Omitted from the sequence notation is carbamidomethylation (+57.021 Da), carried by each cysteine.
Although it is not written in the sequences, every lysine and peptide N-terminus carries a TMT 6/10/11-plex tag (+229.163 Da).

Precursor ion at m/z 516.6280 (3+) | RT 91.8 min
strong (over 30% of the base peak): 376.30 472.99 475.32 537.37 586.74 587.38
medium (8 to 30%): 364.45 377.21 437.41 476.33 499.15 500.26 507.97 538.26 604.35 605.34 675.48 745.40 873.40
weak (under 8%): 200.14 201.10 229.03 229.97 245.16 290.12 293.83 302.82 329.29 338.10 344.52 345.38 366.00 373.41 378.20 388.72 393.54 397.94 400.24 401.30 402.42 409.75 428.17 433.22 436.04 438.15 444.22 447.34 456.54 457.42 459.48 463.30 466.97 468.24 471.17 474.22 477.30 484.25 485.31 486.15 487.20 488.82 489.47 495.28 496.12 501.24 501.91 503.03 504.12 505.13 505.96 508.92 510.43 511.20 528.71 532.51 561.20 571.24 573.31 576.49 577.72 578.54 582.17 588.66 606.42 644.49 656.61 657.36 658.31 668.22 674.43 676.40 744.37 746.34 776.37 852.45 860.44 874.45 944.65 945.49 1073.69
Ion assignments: 364.45 b5-18^2, 376.30 y1, 377.21 y1+i, 402.42 y5^2, 437.41 b6^2, 472.99 b7^2, 475.32 y2, 476.33 y2+i, 537.37 b8^2, 586.74 b9^2, 587.38 b3, 604.35 y3, 605.34 y3+i, 674.43 b4, 675.48 y4, 676.40 y4+i, 745.40 b5, 746.34 b5+i, 873.40 b6
Ranked matches:
* DELSAQAEVK (confidence 99%)
Modified residues: only the fixed ones
Monoisotopic mass: 1546.8608 Da
Explained intensity: 65%
From protein: Spectrin beta chain, non-erythrocytic 2 (SPTBN2, O15020)
Measured neutral mass: 1546.862 Da
Order taken from the database: D1-L3

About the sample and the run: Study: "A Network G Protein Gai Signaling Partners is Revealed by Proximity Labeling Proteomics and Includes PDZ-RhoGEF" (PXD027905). Sampled organism(s): Homo sapiens. Reduction with DTT, chloroacetamide alkylation, trypsin digestion, C18 desalting, TMT10plex labeling, pooled, high-pH reversed-phase fractionation into 8 fractions; nano-LC C18 50 cm, Orbitrap Fusion, multinotch SPS-MS3 quantitation. Protease used: trypsin. Data were collected with CID fragmentation on Orbitrap Fusion. Fragment tolerance: 0.5 m/z.